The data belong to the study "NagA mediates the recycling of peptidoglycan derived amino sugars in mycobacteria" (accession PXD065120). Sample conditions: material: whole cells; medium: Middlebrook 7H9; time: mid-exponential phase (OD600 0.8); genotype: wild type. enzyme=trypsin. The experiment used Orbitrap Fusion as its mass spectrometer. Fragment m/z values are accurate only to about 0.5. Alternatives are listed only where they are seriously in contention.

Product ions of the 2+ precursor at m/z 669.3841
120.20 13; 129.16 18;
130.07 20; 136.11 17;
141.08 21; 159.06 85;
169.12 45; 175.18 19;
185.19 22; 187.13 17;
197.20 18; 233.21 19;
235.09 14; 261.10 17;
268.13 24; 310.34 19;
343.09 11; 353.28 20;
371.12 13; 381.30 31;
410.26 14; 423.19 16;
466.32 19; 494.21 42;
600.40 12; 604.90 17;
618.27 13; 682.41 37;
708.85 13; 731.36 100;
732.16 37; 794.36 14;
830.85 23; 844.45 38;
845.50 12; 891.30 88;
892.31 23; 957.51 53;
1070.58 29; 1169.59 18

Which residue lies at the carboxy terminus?
R = arginine.

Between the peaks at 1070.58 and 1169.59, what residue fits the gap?
The gap amounts to 99.01; the matching residue is valine (V) at residue mass 99.07.

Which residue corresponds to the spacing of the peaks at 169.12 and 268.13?
The difference is 99.01, which corresponds to valine (V), residue mass 99.07.

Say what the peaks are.
ion	m/z
a2	141.08
b2	169.12
y1	175.18
b3	268.13
y3-H2O	343.09
a4	353.28
b4	381.30
y7++	423.19
a5	466.32
b5	494.21
y6	731.36
y6 M+1	732.16
y7	844.45
y7 M+1	845.50
y8	957.51
y9	1070.58
y10	1169.59

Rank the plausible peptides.
APVLLIPC[+57.0215]LEGR (99%)